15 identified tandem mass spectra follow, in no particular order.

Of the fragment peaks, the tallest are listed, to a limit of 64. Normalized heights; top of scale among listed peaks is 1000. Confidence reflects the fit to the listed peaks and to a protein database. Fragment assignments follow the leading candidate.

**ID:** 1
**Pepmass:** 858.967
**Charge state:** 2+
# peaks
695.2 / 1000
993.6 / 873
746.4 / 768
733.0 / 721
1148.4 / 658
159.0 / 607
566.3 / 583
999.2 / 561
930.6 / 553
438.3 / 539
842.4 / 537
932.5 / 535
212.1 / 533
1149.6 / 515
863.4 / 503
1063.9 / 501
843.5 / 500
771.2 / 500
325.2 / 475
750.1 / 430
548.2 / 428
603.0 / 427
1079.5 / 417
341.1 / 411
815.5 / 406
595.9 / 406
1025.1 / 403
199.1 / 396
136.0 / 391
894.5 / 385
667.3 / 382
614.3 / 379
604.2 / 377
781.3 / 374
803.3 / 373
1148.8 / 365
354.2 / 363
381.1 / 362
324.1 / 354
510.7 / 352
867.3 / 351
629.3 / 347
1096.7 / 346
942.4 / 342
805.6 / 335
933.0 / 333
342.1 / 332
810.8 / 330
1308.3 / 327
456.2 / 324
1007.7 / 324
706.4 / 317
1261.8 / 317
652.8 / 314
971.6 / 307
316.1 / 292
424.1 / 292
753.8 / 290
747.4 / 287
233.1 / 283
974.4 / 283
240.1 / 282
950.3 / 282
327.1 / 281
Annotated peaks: y6 (566.3), y4 (438.3), y6-H2O (548.2), y7 (667.3), y12 (1148.8), y3 (381.1), b3-H2O (324.1), b4 (456.2), y13 (1261.8), y10-H2O (974.4)
Candidate sequences: {"EDPNIGVVLLTGAGPHK": "good"}
Bonds covered: 6 of 16
Protein: 1,4-dihydroxy-2-naphthoyl-CoA synthase (menB, Q10XC8)

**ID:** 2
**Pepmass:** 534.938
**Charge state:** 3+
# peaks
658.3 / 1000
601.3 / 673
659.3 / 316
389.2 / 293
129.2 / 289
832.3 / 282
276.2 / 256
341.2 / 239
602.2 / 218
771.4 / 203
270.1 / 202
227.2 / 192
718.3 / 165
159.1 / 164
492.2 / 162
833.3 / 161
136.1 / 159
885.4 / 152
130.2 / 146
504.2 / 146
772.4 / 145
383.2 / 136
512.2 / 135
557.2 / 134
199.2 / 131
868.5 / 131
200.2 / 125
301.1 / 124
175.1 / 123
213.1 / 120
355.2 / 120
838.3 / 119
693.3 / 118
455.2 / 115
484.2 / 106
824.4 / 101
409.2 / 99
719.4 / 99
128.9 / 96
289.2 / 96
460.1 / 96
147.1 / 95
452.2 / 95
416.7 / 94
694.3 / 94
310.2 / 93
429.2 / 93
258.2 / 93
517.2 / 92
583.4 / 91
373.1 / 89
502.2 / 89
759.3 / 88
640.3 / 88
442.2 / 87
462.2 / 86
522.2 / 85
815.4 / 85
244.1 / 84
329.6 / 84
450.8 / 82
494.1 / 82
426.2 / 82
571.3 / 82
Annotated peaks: y6 (658.3), y5 (601.3), y6 13C (659.3), y3 (389.2), b7 (832.3), b2 or y2 (276.2), y5 13C (602.2), y7 (771.4), b6 (718.3), b4 (492.2), b7 13C (833.3), y8 (885.4), y4 (504.2), b6 13C (719.4), y1 (147.1), b7++ (416.7), b2-H2O or y2-H2O (258.2), y6-H2O (640.3), b5-H2O (571.3)
Candidate sequences: {"FKSEPENLGPDLEK": "firm"}
Bonds covered: 8 of 13
Protein: Probable cytosol aminopeptidase (pepA, Q11A96)

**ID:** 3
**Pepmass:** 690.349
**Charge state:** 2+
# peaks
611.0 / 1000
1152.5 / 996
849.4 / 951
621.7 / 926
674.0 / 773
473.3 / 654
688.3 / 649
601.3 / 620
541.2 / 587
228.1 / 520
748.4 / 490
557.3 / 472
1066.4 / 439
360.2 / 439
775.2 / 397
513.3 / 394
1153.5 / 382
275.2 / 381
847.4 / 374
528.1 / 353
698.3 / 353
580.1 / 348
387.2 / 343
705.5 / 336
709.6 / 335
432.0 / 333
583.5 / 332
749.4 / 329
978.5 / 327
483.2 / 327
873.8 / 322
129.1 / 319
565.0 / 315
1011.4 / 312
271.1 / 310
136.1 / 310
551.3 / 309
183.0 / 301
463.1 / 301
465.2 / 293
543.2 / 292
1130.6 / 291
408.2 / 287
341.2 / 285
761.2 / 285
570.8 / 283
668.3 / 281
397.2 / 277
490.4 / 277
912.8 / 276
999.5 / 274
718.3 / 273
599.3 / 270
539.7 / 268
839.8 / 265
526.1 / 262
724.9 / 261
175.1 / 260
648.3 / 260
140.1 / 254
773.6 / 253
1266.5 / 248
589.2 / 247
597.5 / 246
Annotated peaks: y10 (1152.5), y7 (849.4), y4 (473.3), y5 (601.3), b2 (228.1), y6 (748.4), y3 (360.2), b5-H2O (513.3), y10 13C (1153.5), y8 (978.5), b10-H2O (1130.6), y1 (175.1), y11 (1266.5)
Candidate sequences: {"INSSETFQLQGR": "firm"}
Bonds covered: 9 of 11

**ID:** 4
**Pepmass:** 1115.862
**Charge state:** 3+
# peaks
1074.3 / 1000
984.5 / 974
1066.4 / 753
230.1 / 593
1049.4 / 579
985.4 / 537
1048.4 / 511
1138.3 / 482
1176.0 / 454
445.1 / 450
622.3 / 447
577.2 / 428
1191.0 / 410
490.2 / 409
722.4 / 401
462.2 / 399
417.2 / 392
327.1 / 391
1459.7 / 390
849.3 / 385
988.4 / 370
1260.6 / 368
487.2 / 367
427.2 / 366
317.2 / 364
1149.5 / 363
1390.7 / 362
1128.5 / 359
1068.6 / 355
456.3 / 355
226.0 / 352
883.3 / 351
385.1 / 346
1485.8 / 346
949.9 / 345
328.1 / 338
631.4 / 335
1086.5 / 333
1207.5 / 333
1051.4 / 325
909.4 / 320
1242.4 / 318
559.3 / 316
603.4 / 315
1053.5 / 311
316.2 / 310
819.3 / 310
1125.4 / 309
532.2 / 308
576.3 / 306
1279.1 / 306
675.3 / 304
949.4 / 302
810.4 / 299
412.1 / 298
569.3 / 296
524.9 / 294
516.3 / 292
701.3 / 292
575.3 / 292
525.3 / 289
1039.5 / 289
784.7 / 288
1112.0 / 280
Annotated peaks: y9 (1048.4), y10 (1149.5), y12 (1390.7), b5 (456.3), b4 (385.1), b6 (603.4), b11 (1125.4), y6 (675.3), y7++ (412.1), y9++ (524.9), y10++ or a6 (575.3)
Candidate sequences: {"ALAEAFPNDPVVGEEDATELQTPEM[Oxidation]AENLTK": "good"}
Bonds covered: 9 of 30
Protein: 3'(2'),5'-bisphosphate nucleotidase (Tery_1792, Q114M3)

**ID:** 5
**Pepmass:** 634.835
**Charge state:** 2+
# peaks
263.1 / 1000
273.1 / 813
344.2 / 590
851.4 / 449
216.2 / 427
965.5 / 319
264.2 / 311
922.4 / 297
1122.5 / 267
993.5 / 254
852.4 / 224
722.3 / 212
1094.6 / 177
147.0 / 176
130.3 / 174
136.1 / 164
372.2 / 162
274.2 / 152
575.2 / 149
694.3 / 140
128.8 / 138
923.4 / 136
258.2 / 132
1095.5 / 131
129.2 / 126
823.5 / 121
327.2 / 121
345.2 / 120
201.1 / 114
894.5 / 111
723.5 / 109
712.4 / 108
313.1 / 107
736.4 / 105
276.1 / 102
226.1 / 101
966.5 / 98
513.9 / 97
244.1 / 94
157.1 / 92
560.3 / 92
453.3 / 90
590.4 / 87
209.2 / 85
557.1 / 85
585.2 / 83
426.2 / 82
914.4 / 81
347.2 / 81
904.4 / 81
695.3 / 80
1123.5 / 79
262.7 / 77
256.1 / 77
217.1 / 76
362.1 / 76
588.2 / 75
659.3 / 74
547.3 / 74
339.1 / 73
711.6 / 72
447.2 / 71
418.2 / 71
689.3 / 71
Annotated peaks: b7 (851.4), a9 (965.5), b8 (922.4), b10 (1122.5), b9 (993.5), y8 (852.4), b6 (722.3), y10-H2O or a10 (1094.6), y1 (147.0), b5 (575.2), y6 (694.3), b8 13C (923.4), y2-H2O (258.2), a1 or y1-H2O (129.2), y2 (276.1), y3 (347.2), b8-H2O (904.4), y6 13C (695.3), b10 13C (1123.5), y4 (418.2)
Candidate sequences: {"RIFASFEAAEK": "firm"}
Bonds covered: 7 of 10
Protein: NADH:ubiquinone reductase (non-electrogenic) (Tery_2062, Q113M1)

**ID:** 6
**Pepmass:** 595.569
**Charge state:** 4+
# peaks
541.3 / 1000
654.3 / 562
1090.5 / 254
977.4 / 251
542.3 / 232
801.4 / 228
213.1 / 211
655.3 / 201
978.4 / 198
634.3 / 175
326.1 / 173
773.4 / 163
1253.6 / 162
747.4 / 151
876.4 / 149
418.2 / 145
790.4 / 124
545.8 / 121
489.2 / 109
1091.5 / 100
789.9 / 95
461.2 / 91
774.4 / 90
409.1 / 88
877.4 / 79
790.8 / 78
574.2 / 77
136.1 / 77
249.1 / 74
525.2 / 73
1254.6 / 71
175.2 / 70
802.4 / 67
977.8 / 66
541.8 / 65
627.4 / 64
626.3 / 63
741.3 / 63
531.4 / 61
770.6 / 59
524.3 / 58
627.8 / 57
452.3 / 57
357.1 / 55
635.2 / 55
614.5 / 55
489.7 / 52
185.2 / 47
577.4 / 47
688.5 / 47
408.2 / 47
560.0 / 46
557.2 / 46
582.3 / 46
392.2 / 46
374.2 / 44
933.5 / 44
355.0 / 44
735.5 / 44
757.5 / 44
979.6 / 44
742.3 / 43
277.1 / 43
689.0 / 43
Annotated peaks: b5 (541.3), b6 (654.3), y9 (1090.5), y8 (977.4), b7 (801.4), b6 13C (655.3), y5 (634.3), a7 (773.4), y10 (1253.6), y6 (747.4), y7 (876.4), y3 (418.2), y13++ (790.4), y9++ (545.8), y9 13C (1091.5), b4-NH3 (409.1), y7 13C (877.4), Imm-Y (136.1), y10 13C (1254.6), y1 (175.2), b7 13C (802.4), y10++ (627.4), a6 (626.3), y12++ (741.3), b5-NH3 (524.3), y5 13C (635.2), b3++ (185.2), b4-H2O (408.2), y6++ (374.2)
Candidate sequences: {"RVLGDIFPDLYLTELTDKDR": "firm"}
Bonds covered: 13 of 19

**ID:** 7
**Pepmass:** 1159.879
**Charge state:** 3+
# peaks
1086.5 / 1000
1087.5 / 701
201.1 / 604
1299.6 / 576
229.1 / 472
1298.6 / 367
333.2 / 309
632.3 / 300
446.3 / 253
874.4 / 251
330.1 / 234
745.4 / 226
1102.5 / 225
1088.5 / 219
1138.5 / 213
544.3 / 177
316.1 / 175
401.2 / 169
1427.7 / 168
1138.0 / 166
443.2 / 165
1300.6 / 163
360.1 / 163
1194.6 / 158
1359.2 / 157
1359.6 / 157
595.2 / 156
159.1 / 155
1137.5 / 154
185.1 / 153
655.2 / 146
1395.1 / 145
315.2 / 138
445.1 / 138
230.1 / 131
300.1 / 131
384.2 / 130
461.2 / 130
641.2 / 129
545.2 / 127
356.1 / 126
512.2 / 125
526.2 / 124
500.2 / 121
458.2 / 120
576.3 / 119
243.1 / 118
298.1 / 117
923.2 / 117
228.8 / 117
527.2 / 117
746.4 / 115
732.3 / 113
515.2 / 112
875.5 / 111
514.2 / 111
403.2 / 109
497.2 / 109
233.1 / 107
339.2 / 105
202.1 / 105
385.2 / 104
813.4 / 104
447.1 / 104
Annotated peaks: y9 (1086.5), y9 13C (1087.5), a2 (201.1), b2 (229.1), y11 (1298.6), y2 (333.2), y5 (632.3), y3 (446.3), y7 (874.4), y6 (745.4), y20++ (1102.5), b5-H2O (544.3), y2-NH3 (316.1), y21++ (1138.0), b4-H2O (443.2), b3 (360.1), Imm-W (159.1), y2-H2O (315.2), b4 (461.2), y6 13C (746.4), y7 13C (875.5), y3 13C (447.1)
Candidate sequences: {"DLMTTEASNQIASDLASSSEKPDPDEIGELWK": "good"}
Bonds covered: 12 of 31
Protein: DUF2267 domain-containing protein (Tery_1989, Q113T4)

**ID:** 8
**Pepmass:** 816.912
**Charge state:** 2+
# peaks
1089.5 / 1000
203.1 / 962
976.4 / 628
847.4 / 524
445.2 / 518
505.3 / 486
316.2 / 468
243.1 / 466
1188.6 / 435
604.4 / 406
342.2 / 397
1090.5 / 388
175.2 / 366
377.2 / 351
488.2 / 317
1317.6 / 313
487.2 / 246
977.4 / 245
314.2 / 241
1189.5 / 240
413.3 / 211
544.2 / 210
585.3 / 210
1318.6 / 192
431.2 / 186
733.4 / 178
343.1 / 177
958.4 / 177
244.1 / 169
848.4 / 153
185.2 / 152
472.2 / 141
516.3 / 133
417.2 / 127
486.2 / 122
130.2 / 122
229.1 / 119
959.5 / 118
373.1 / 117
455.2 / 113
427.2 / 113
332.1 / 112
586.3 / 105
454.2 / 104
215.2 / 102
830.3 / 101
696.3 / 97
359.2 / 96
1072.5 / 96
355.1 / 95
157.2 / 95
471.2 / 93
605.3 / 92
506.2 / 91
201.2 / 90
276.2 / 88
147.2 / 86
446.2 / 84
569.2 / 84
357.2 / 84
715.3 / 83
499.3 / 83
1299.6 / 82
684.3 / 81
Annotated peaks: y9 (1089.5), b2 (203.1), y8 (976.4), y7 (847.4), b4 (445.2), y4 (505.3), b3 (316.2), y10 (1188.6), y5 (604.4), y9 13C (1090.5), a2 (175.2), y3 (377.2), y11 (1317.6), y4-H2O (487.2), y8 13C (977.4), y10 13C (1189.5), b5 (544.2), y11 13C (1318.6), y6 (733.4), y8-H2O (958.4), y7 13C (848.4), b2-H2O (185.2), a5 (516.3), a4 (417.2), y8-H2O 13C (959.5), b4-H2O (427.2), y7-NH3 (830.3), y3-H2O (359.2), y9-NH3 (1072.5), y5 13C (605.3), y4 13C (506.2), y2 (276.2), y1 (147.2), b4 13C (446.2), y6-H2O (715.3), y11-H2O (1299.6)
Candidate sequences: {"MAIEVIENEVQTEK": "firm"}
Bonds covered: 12 of 13
Protein: Gas vesicle synthesis GvpLGvpF (Tery_2339, Q112L5)

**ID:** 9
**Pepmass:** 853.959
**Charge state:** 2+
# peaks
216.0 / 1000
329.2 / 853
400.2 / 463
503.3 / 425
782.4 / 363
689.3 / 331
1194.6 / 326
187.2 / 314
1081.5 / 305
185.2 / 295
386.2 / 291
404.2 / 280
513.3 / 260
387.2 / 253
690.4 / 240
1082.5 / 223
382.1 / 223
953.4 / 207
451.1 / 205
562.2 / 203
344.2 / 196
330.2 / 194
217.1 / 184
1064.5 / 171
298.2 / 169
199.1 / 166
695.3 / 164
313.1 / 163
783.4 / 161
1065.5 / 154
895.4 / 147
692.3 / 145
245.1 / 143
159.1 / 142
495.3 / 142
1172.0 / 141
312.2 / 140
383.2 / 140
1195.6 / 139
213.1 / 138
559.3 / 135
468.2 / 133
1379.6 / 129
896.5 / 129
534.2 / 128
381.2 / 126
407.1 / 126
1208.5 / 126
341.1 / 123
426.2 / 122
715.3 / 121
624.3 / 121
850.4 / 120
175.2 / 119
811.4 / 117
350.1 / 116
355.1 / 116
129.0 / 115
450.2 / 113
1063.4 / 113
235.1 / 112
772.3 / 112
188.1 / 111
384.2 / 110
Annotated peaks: b2 (216.0), b3 (329.2), b4 (400.2), y4 (503.3), y5 (689.3), y9 (1194.6), y8 (1081.5), y3-H2O (386.2), y3 (404.2), b5 (513.3), y8 13C (1082.5), b4-H2O (382.1), y7 (953.4), y8-NH3 (1064.5), b2-NH3 (199.1), Imm-W (159.1), b5-H2O (495.3), b3-NH3 (312.2), y9 13C (1195.6)
Candidate sequences: {"SQLALIQTYWVQEK": "firm"}
Bonds covered: 9 of 13
Protein: Porphobilinogen deaminase (hemC, Q10VY0)

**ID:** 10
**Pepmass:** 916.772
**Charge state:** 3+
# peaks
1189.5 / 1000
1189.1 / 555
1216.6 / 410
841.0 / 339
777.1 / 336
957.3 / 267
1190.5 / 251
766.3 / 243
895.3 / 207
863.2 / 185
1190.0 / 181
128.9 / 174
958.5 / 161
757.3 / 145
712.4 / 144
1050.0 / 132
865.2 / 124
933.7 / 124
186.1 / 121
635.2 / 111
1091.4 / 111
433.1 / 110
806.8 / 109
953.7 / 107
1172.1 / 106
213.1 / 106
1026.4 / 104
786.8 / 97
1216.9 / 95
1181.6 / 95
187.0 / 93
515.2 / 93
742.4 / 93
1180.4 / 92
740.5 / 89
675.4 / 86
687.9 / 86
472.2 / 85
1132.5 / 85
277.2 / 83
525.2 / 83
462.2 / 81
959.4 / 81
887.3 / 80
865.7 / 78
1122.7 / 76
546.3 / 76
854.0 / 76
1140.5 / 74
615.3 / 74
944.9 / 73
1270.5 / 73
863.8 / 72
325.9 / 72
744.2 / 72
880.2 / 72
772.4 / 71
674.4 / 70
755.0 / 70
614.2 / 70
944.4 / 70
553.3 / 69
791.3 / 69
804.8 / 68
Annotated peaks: y20++ (1189.5), y15++ (895.3), y13++ (757.3), y11++ (635.2), y18++ (1091.4), y17++ (1026.4), y4 (515.2), y6 (742.4), b13++ (740.5), y10-H2O (1122.7), y16++ (944.9), b14++ (804.8)
Candidate sequences: {"DAGKPVEYVLYEDEGHGFARPENR": "good"}
Bonds covered: 10 of 23
Protein: Peptidase S9, prolyl oligopeptidase active site region (Tery_2052, Q113N1)

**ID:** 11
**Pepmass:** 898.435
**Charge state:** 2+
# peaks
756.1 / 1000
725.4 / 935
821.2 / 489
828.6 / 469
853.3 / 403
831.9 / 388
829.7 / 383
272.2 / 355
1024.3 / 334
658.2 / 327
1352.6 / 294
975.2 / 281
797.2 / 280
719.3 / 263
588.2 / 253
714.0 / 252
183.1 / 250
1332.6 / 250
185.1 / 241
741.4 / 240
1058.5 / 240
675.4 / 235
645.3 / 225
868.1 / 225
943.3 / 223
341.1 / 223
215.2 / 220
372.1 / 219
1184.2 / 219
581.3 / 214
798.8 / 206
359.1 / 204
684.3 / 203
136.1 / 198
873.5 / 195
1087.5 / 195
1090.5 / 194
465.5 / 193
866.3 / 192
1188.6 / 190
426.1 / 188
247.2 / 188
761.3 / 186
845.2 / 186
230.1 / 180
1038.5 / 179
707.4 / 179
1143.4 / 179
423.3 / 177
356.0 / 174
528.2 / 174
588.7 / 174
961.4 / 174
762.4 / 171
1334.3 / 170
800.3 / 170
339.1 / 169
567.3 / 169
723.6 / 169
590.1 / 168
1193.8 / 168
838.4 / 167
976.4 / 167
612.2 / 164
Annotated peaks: y7 (725.4), y2 (272.2), y13 (1332.6), y10 (1087.5), y11 (1188.6), b3 (230.1), y7-H2O (707.4), b7-H2O (590.1)
Candidate sequences: {"GDGSFGSTTNFPVGSLPR": "good"}
Bonds covered: 6 of 17
Protein: Na-Ca exchanger/integrin-beta4 (Tery_1906, Q114B3)

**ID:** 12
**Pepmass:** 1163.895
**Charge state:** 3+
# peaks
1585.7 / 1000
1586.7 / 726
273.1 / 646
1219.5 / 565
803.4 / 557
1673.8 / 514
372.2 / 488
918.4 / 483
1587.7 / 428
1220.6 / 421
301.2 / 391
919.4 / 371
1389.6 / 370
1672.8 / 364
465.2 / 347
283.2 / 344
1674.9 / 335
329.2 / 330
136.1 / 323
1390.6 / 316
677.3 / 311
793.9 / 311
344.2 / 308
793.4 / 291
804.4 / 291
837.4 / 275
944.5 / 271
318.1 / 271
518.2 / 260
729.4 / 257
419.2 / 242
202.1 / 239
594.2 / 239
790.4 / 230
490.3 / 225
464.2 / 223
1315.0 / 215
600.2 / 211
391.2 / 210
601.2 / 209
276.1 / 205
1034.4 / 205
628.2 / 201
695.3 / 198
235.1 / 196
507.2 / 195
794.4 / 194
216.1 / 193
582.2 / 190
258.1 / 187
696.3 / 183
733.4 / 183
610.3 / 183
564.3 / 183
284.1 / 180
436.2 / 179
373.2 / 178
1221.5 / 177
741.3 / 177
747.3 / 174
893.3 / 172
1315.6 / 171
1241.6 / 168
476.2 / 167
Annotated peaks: y13 (1585.7), y13 13C (1586.7), a3 (273.1), y9 (1219.5), y6 (803.4), b4 (372.2), y7 (918.4), y9 13C (1220.6), b3 (301.2), y11 (1389.6), y14 (1672.8), b3-H2O (283.2), Imm-Y (136.1), y11 13C (1390.6), a4 (344.2), y13++ (793.4), y6 13C (804.4), y14++ (837.4), y4 or b5-NH3 (518.2), y2 (276.1), y11++ (695.3), a5 (507.2), y2-H2O (258.1), b7-NH3 (733.4), y9++ (610.3), b4 13C (373.2), y15++ (893.3), y10-NH3 (1315.6)
Candidate sequences: {"VSNAYTNIFSDDYLTLSPVGIWDDREIEEK": "good"}
Bonds covered: 10 of 29
Protein: Hemolysin-type calcium-binding region (Tery_0424, Q119E0)

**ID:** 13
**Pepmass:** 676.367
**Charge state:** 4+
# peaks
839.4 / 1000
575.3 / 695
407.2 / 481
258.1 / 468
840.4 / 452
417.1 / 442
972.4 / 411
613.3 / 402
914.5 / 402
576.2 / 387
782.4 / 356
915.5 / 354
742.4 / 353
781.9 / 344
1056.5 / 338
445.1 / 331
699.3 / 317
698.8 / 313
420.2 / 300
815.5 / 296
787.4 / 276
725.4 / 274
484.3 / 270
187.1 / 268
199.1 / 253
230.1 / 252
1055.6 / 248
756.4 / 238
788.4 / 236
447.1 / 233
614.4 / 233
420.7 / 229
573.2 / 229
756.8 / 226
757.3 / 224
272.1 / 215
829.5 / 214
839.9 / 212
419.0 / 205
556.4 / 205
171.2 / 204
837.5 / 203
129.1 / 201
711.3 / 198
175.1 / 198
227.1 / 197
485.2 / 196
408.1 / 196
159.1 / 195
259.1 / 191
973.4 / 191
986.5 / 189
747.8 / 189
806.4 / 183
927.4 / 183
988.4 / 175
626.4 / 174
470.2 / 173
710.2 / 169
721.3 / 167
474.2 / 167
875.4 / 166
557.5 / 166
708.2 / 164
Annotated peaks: y5 (575.3), y3 (407.2), y9 (972.4), b8 (914.5), y15++ (782.4), y8 (915.5), b21+++ (742.4), b7 (815.5), y7 (787.4), b20-H2O++ (1055.6), y1-H2O (129.1), y9 13C (973.4)
Candidate sequences: {"LKDTFPLVILGGEM[Oxidation]TVGKPDPAPYK": "good"}
Bonds covered: 9 of 24
Protein: HAD-superfamily hydrolase, subfamily IA, variant 3 (Tery_2465, Q111Z8)

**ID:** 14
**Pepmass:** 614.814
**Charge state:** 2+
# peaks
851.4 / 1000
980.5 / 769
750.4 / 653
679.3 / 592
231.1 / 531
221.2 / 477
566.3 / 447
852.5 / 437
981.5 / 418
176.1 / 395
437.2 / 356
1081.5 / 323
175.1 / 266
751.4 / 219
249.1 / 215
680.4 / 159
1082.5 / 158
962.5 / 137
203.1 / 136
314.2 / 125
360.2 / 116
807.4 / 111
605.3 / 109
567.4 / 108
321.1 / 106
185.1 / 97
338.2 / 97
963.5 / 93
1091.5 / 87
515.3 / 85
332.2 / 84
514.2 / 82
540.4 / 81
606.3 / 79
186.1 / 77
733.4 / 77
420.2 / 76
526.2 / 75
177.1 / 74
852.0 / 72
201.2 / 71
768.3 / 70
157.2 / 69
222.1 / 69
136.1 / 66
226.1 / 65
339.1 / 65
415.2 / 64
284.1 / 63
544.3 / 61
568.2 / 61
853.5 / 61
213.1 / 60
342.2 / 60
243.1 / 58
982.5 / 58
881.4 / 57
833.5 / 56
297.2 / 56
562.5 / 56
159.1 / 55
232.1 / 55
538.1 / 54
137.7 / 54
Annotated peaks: y7 (851.4), y8 (980.5), y6 (750.4), y5 (679.3), b2-H2O (231.1), a2 (221.2), y4 (566.3), y8 13C (981.5), y3 (437.2), y9 (1081.5), y1 (175.1), y6 13C (751.4), b2 (249.1), y5 13C (680.4), y9 13C (1082.5), y8-H2O (962.5), b3-H2O (360.2), y4 13C (567.4), y2-NH3 (321.1), y2 (338.2), y6-NH3 (733.4), y3-NH3 (420.2), y1-H2O (157.2), Imm-Y (136.1), y7-H2O (833.5)
Candidate sequences: {"FTETALEVYR": "firm"}
Bonds covered: 9 of 9
Protein: Uncharacterized protein (Tery_3052, Q10ZX4)

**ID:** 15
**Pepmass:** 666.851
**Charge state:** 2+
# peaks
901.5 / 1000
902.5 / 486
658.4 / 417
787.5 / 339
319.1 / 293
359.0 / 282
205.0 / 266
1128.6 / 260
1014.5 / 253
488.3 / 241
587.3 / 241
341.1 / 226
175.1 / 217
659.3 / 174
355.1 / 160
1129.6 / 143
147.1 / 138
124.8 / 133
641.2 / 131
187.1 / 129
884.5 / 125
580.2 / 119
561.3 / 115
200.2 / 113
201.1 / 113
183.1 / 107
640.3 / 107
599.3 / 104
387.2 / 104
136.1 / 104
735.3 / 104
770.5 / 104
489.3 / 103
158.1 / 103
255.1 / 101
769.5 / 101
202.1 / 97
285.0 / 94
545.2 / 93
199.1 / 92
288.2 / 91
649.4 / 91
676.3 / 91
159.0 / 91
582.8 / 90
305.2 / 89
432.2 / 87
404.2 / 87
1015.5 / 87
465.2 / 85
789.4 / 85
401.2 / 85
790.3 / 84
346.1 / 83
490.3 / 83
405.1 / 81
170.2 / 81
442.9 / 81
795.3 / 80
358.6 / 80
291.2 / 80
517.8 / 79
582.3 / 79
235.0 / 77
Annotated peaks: y8 (901.5), y8 13C (902.5), y6 (658.4), y7 (787.5), b3 (319.1), b2 (205.0), y10 (1128.6), y9 (1014.5), y4 (488.3), y5 (587.3), y1 (175.1), y6 13C (659.3), y10 13C (1129.6), b2-H2O (187.1), y8-NH3 (884.5), y4 13C (489.3), y1-NH3 (158.1), y2 (288.2), b4 (432.2), a4 (404.2), y9 13C (1015.5), y3 (401.2), a3 (291.2)
Candidate sequences: {"GM[Oxidation]NINEAVSLIR": "firm"}
Bonds covered: 10 of 11
Protein: Carboxyl-terminal-processing protease (Tery_4518, Q10W72)

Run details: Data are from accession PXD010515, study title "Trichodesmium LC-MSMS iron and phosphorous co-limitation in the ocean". Source organism: Trichodesmium erythraeum IMS101. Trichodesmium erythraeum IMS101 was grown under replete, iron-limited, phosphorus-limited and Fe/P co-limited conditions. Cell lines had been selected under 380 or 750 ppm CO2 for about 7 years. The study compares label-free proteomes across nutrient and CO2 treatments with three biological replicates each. Proteins were subjected to digestion with trypsin. Data were collected on Orbitrap Fusion. The fragment scans are low resolution (about ±0.5 m/z).